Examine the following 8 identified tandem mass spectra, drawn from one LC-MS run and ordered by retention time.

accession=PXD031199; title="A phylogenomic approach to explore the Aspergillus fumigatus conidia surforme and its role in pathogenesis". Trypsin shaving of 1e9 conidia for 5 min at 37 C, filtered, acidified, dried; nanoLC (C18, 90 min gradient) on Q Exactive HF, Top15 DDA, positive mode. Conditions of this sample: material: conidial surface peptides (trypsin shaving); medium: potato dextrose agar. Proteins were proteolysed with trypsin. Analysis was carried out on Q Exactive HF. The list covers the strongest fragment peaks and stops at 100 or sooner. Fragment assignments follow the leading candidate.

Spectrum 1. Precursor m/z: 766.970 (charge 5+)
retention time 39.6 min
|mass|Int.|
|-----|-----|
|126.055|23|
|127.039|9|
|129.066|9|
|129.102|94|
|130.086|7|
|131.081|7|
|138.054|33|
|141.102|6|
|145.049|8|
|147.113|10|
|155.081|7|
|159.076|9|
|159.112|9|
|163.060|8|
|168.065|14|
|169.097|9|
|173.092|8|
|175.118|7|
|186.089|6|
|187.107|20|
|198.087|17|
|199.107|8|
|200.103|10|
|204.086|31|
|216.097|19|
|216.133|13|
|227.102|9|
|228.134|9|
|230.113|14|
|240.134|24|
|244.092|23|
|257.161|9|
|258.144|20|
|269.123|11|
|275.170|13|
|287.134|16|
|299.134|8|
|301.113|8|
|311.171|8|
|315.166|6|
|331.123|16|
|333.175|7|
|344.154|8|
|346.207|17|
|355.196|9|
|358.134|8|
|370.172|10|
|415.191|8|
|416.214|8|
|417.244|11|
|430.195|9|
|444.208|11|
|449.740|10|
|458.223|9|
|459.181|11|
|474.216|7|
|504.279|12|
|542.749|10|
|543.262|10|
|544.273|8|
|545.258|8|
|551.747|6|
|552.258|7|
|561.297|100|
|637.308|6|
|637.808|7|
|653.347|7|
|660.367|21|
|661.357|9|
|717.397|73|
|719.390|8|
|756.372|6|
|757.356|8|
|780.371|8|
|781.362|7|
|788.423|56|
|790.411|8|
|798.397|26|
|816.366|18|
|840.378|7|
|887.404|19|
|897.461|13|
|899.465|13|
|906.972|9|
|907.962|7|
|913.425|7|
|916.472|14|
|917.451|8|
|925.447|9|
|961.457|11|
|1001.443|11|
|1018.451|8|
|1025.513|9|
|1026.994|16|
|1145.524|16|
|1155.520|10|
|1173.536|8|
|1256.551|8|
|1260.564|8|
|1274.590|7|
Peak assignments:
| m/z | ion |
|---|---|
| 147.113 | y1 |
| 275.170 | y2 |
| 346.207 | y3 |
| 417.244 | y4 |
| 504.279 | y5 |
| 561.297 | y6 |
| 660.367 | y7 |
| 717.397 | y8 |
| 788.423 | y9 |
| 916.472 | y10 |
| 906.972 | y19 2+ |
| 216.133 | b2 |
| 173.092 | b3 2+ |
| 474.216 | b4 |
| 545.258 | b5 |
| 816.366 | b8 |
| 887.404 | b9 |
| 444.208 | b9 2+ |
| 1001.443 | b10 |
| 551.747 | b11 2+ |
| 1173.536 | b12 |
| 1274.590 | b13 |
| 637.808 | b13 2+ |
| 129.102 | y1-H2O |
| 130.086 | y1-NH3 |
| 257.161 | y2-H2O |
| 258.144 | y2-NH3 |
| 544.273 | y6-NH3 |
| 899.465 | y10-NH3 |
| 449.740 | y10-H2O 2+ |
| 199.107 | b2-NH3 |
| 542.749 | b11-H2O 2+ |
| 1155.520 | b12-H2O |
| 1256.551 | b13-H2O |
| 198.087 | int(TGG-H2O) |
| 216.097 | int(TGG) |
| 228.134 | int(AGV) |
| 230.113 | int(ATG) |
| 244.092 | int(AGD) |
| 269.123 | int(ANT-H2O) |
| 287.134 | int(ANT) |
| 301.113 | int(GQD) |
| 315.166 | int(AKD) |
| 344.154 | int(TGGQ) |
| 358.134 | int(GGQD) |
| 416.214 | int(TAKD) |
| 458.223 | int(KEEA) |
Likeliest peptide: SKEEAGDVANTATQSATGGQDPATAKDVDVQAGVGSAAQK (prob. 99%)
Looks chimeric with: VSDQLPEKMETDEGVEKPEEEAKEGEK/4 at m/z 765.86, with b2 187.107, y3 333.175, b4 430.195, b8 897.461, y10 1145.524

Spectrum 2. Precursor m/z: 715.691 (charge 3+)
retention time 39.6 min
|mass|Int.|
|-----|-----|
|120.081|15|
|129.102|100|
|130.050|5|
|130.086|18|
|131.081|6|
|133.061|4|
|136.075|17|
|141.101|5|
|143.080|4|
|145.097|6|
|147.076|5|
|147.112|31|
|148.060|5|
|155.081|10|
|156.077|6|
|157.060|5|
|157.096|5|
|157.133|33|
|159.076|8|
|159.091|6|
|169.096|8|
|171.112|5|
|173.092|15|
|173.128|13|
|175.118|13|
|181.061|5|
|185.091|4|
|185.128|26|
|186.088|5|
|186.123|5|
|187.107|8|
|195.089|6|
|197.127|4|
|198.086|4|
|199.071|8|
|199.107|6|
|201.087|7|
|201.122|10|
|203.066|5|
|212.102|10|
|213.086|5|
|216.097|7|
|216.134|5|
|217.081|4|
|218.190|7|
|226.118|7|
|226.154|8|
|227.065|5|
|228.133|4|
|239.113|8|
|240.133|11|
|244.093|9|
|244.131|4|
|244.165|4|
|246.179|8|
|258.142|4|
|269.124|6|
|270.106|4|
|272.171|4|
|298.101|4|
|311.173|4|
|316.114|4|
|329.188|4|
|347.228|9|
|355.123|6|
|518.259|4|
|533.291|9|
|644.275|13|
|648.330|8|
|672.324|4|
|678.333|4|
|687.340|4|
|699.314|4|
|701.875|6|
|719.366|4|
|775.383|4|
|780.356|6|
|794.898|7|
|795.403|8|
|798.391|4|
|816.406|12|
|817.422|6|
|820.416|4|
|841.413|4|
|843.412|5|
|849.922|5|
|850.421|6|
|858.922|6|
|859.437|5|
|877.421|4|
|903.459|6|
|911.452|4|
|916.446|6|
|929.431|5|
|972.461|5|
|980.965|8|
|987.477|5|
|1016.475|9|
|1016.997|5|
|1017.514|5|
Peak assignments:
| m/z | ion |
|---|---|
| 147.112 | y1 |
| 246.179 | y2 |
| 347.228 | y3 |
| 533.291 | y5 |
| 719.366 | y6 |
| 816.406 | y7 |
| 903.459 | y8 |
| 701.875 | y12 2+ |
| 794.898 | y14 2+ |
| 858.922 | y15 2+ |
| 916.446 | y16 2+ |
| 980.965 | y17 2+ |
| 1016.475 | y18 2+ |
| 185.128 | b2 |
| 129.102 | y1-H2O |
| 130.086 | y1-NH3 |
| 258.142 | y5-H2O 2+ |
| 849.922 | y15-H2O 2+ |
| 850.421 | y15-NH3 2+ |
| 972.461 | y17-NH3 2+ |
| 157.133 | a2 |
| 298.101 | int(AED-H2O) |
| 316.114 | int(AED) |
| 159.091 | imm W |
| 795.403 | y14 2+ isotope |
Likeliest peptide: LAEDQGEKRSQSPWGETVK (prob. 99%)

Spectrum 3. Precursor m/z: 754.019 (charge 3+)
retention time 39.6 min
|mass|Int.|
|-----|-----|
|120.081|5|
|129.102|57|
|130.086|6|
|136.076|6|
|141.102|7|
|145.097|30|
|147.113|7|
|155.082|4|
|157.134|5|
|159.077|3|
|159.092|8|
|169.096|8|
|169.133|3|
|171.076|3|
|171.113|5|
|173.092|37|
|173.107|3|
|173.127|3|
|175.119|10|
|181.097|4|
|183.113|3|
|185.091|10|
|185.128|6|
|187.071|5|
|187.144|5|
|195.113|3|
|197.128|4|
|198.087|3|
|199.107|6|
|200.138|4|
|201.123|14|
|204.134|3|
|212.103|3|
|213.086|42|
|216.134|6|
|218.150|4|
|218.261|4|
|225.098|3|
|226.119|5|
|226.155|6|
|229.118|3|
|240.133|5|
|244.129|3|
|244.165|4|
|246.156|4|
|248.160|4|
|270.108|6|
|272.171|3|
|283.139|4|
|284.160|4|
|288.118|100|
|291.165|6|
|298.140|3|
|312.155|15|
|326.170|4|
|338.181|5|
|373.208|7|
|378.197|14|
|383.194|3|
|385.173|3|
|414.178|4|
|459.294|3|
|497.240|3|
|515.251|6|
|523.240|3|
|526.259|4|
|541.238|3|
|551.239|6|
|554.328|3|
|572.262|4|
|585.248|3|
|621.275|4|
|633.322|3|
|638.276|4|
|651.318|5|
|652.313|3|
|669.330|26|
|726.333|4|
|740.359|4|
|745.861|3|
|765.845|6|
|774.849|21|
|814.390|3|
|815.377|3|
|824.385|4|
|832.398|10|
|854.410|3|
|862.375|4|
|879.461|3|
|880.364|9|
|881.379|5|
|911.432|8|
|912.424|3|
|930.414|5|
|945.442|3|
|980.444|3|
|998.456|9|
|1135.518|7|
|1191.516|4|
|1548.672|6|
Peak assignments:
| m/z | ion |
|---|---|
| 147.113 | y1 |
| 204.134 | y2 |
| 291.165 | y3 |
| 378.197 | y4 |
| 515.251 | y5 |
| 669.330 | y7 |
| 740.359 | y8 |
| 854.410 | y10 |
| 911.432 | y11 |
| 998.456 | y12 |
| 1135.518 | y13 |
| 726.333 | y17 2+ |
| 774.849 | y18 2+ |
| 824.385 | y19 2+ |
| 930.414 | y21 2+ |
| 173.092 | b2 |
| 288.118 | b3 |
| 129.102 | y1-H2O |
| 130.086 | y1-NH3 |
| 497.240 | y5-H2O |
| 651.318 | y7-H2O |
| 980.444 | y12-H2O |
| 765.845 | y18-H2O 2+ |
| 815.377 | y19-H2O 2+ |
| 155.082 | b2-H2O |
| 270.108 | b3-H2O |
| 383.194 | b4-H2O |
| 145.097 | a2 |
| 141.102 | int(PA-CO) |
| 159.077 | int(AD-CO) |
| 169.096 | int(PA) |
| 169.133 | int(VP-CO) |
| 185.091 | int(PD-CO) |
| 187.071 | int(AD) |
| 197.128 | int(VP) |
| 201.123 | int(DL-CO) |
| 213.086 | int(PD) |
| 225.098 | int(HS) |
| 226.119 | int(PAG) |
| 229.118 | int(DL) |
| 283.139 | int(PAGG) |
| 312.155 | int(PDV) |
| 326.170 | int(DLP) |
| 414.178 | int(PAGGM) |
| 551.239 | int(PAGGMH) |
Likeliest peptide: TADLPDVPAGGMHSGGGAPGHSSGK (prob. 99%)

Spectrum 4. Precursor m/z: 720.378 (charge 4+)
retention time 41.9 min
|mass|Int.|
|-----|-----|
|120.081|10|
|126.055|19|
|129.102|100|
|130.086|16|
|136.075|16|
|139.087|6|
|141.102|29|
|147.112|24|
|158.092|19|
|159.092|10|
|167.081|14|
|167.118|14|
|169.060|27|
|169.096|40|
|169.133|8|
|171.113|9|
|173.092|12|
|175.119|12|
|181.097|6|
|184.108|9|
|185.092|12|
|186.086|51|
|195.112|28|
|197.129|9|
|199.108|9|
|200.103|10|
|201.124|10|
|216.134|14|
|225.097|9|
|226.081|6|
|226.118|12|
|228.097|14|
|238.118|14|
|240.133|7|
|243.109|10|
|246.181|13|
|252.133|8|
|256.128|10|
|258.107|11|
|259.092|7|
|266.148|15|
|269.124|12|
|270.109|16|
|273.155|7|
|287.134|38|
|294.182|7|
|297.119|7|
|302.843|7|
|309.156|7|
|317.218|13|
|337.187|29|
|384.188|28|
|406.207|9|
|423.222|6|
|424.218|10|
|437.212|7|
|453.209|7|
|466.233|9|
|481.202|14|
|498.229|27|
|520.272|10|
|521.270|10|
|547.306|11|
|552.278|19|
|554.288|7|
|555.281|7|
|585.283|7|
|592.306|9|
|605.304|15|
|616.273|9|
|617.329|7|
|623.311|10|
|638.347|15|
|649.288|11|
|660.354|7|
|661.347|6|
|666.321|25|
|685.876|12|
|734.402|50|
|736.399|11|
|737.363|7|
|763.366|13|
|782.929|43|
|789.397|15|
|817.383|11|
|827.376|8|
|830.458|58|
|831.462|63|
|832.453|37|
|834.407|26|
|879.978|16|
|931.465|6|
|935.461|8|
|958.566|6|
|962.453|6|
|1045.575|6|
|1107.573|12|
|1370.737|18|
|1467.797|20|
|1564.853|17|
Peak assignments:
| m/z | ion |
|---|---|
| 147.112 | y1 |
| 246.181 | y2 |
| 317.218 | y3 |
| 547.306 | y5 |
| 830.458 | y8 |
| 1045.575 | y10 |
| 1370.737 | y13 |
| 685.876 | y13 2+ |
| 1467.797 | y14 |
| 734.402 | y14 2+ |
| 1564.853 | y15 |
| 782.929 | y15 2+ |
| 831.462 | y16 2+ |
| 879.978 | y17 2+ |
| 186.086 | b2 |
| 287.134 | b3 |
| 384.188 | b4 |
| 552.278 | b6 |
| 623.311 | b7 |
| 129.102 | y1-H2O |
| 130.086 | y1-NH3 |
| 169.060 | b2-NH3 |
| 269.124 | b3-H2O |
| 270.109 | b3-NH3 |
| 437.212 | b5-H2O |
| 605.304 | b7-H2O |
| 158.092 | a2 |
| 141.102 | int(PA-CO) |
| 167.081 | int(PS-H2O) |
| 167.118 | int(PP-CO) |
| 169.096 | int(PA) |
| 169.133 | int(PV-CO) |
| 171.113 | int(AV) |
| 173.092 | int(AT) |
| 181.097 | int(TP-H2O) |
| 185.092 | int(PS) |
| 195.112 | int(PP) |
| 197.129 | int(PV) |
| 199.108 | int(TP) |
| 200.103 | int(AQ) |
| 201.124 | int(VT) |
| 216.134 | int(SK) |
| 238.118 | int(APS-H2O) |
| 240.133 | int(APA) |
| 243.109 | int(QN) |
| 256.128 | int(APS) |
| 266.148 | int(PAP) |
| 294.182 | int(PPV) |
| 309.156 | int(NPP) |
| 337.187 | int(PAPA) |
| 406.207 | int(NPPP) |
| 423.222 | int(PPVE) |
| 424.218 | int(PAPSA) |
| 498.229 | int(PSAQN) |
| 520.272 | int(PPPVE) |
| 521.270 | int(PAPAPS) |
| 585.283 | int(PSVTEA) |
| 617.329 | int(PPPPVE) |
| 638.347 | int(PPVESK) |
Likeliest peptide: NATPAPAPSAQNPPPPPVESKPSVTEAVK (prob. 99%)

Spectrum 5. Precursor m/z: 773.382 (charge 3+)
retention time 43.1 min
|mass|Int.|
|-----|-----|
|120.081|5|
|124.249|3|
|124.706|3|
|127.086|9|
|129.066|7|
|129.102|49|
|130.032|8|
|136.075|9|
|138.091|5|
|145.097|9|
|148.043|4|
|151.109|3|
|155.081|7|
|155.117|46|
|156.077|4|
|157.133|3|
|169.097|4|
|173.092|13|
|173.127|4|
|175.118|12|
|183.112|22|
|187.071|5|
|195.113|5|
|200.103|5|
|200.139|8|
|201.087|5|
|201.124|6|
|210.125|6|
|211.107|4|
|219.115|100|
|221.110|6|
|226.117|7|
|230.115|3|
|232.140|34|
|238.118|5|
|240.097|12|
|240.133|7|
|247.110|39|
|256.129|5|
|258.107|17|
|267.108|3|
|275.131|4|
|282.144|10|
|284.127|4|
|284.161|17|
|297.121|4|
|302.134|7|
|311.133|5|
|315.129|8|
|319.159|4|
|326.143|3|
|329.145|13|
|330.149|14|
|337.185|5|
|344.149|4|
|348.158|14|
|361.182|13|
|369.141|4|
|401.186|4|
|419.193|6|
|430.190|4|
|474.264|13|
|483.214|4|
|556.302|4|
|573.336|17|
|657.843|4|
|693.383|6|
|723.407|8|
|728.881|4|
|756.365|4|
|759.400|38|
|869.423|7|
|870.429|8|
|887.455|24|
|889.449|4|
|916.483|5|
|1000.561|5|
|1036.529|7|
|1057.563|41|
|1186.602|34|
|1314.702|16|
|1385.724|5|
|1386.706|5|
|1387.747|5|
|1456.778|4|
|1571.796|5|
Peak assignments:
| m/z | ion |
|---|---|
| 175.118 | y1 |
| 232.140 | y2 |
| 361.182 | y3 |
| 474.264 | y4 |
| 573.336 | y5 |
| 759.400 | y7 |
| 887.455 | y8 |
| 1057.563 | y10 |
| 1186.602 | y11 |
| 1314.702 | y12 |
| 657.843 | y12 2+ |
| 1385.724 | y13 |
| 693.383 | y13 2+ |
| 1456.778 | y14 |
| 728.881 | y14 2+ |
| 1571.796 | y15 |
| 1036.529 | y20 2+ |
| 247.110 | b2 |
| 348.158 | b3 |
| 419.193 | b4 |
| 556.302 | y5-NH3 |
| 870.429 | y8-NH3 |
| 183.112 | b2-CH4SO |
| 284.161 | b3-CH4SO |
| 330.149 | b3-H2O |
| 401.186 | b4-H2O |
| 219.115 | a2 |
| 145.097 | int(TA-CO) |
| 155.081 | int(TA-H2O) |
| 173.092 | int(TA) |
| 173.127 | int(VT-CO) |
| 187.071 | int(AD) |
| 200.103 | int(QA) |
| 200.139 | int(AK) |
| 201.087 | int(AE) |
| 201.124 | int(VT) |
| 230.115 | int(EQ-CO) |
| 240.097 | int(EQ-H2O) |
| 258.107 | int(EQ) |
| 302.134 | int(TAE) |
| 311.133 | int(AEQ-H2O) |
| 315.129 | int(QAD) |
| 329.145 | int(AEQ) |
| 430.190 | int(TAEQ) |
Likeliest peptide: M(+15.99)VTAEQADAAKEGLQGEVIEGR (prob. 99%)

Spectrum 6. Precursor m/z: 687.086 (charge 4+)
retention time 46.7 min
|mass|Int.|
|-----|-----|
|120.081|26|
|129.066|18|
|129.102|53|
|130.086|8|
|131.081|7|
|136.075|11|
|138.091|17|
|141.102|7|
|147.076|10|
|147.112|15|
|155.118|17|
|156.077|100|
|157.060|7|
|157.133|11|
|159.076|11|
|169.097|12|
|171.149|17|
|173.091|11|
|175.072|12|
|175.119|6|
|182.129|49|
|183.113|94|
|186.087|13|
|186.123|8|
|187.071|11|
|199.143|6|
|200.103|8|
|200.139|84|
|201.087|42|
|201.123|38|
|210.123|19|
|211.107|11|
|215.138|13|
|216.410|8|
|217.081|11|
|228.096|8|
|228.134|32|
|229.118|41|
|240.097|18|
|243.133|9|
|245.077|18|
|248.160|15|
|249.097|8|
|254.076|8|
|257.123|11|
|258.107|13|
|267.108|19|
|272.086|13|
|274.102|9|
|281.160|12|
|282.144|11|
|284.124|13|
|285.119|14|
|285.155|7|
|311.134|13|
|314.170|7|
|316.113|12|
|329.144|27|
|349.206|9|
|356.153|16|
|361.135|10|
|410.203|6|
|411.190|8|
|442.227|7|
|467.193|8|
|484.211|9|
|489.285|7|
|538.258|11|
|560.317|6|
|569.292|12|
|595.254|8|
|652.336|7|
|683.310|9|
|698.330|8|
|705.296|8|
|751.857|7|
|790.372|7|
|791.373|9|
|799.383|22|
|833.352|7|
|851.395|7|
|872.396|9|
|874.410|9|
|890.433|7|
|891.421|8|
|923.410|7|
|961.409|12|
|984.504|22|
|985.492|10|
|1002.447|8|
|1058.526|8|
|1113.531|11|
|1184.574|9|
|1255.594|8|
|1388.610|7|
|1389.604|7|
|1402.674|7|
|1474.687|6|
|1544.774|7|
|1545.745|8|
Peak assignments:
| m/z | ion |
|---|---|
| 147.112 | y1 |
| 248.160 | y2 |
| 349.206 | y3 |
| 569.292 | y5 |
| 285.155 | y5 2+ |
| 698.330 | y6 |
| 799.383 | y7 |
| 984.504 | y9 |
| 1113.531 | y10 |
| 1184.574 | y11 |
| 1255.594 | y12 |
| 1402.674 | y13 |
| 1544.774 | y15 |
| 229.118 | b2 |
| 1002.447 | b10 |
| 129.102 | y1-H2O |
| 130.086 | y1-NH3 |
| 211.107 | b2-H2O |
| 872.396 | b18-H2O 2+ |
| 201.123 | a2 |
| 240.097 | int(AEG-H2O) |
| 257.123 | int(NAA) |
| 258.107 | int(AEG) |
| 274.102 | int(SAD) |
| 316.113 | int(ADE) |
| 329.144 | int(AAEG) |
| 361.135 | int(DSSA) |
| 120.081 | imm F |
| 136.075 | imm Y |
Likeliest peptide: LDSSADEVNAAKAAFAAEGKTEGYTTK (prob. 99%)

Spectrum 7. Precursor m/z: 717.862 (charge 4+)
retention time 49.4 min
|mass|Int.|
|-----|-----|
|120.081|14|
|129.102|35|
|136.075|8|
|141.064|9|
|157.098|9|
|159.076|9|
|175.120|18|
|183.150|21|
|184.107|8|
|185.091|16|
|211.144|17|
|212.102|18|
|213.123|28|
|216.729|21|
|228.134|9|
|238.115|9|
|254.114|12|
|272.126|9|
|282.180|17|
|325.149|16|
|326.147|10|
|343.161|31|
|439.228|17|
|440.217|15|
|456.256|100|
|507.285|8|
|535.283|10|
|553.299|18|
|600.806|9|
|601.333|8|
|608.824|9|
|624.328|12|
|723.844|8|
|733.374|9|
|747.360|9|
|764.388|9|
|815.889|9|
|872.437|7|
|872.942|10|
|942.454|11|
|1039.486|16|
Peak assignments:
| m/z | ion |
|---|---|
| 175.120 | y1 |
| 456.256 | y4 |
| 608.824 | y10 2+ |
| 815.889 | y14 2+ |
| 872.437 | y15 2+ |
| 185.091 | b2 |
| 272.126 | b3 |
| 343.161 | b4 |
| 440.217 | b5 |
| 553.299 | b6 |
| 624.328 | b7 |
| 439.228 | y4-NH3 |
| 942.454 | y17-H2O 2+ |
| 254.114 | b3-H2O |
| 325.149 | b4-H2O |
| 535.283 | b6-H2O |
| 764.388 | b9-H2O |
| 157.098 | a2 |
| 141.064 | int(SA-H2O) |
| 159.076 | int(SA) |
| 183.150 | int(PL-CO) |
| 211.144 | int(PL) |
| 228.134 | int(LN) |
| 282.180 | int(APL) |
| 120.081 | imm F |
| 872.942 | y15 2+ isotope |
Likeliest peptide: PSSAPLAGTANGTLNANDNITRFEPPSR (prob. 90%)

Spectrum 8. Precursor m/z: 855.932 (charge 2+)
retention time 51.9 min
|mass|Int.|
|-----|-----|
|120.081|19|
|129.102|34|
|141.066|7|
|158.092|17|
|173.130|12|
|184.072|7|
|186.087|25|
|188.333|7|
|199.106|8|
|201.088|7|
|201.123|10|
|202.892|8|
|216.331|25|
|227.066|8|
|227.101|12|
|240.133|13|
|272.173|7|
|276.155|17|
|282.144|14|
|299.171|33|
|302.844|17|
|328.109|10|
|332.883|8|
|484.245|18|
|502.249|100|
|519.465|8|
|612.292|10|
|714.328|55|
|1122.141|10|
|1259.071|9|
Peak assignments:
| m/z | ion |
|---|---|
| 276.155 | y2 |
| 502.249 | y4 |
| 714.328 | y6 |
| 186.087 | b2 |
| 299.171 | b3 |
| 484.245 | b5 |
| 129.102 | y1-H2O |
| 282.144 | b3-NH3 |
| 158.092 | a2 |
| 173.130 | int(TV-CO) |
| 199.106 | int(PE-CO) |
| 201.088 | int(AE) |
| 201.123 | int(TV) |
| 227.101 | int(PE) |
Likeliest peptide: NALNALAETVPDPEEK (prob. 90%)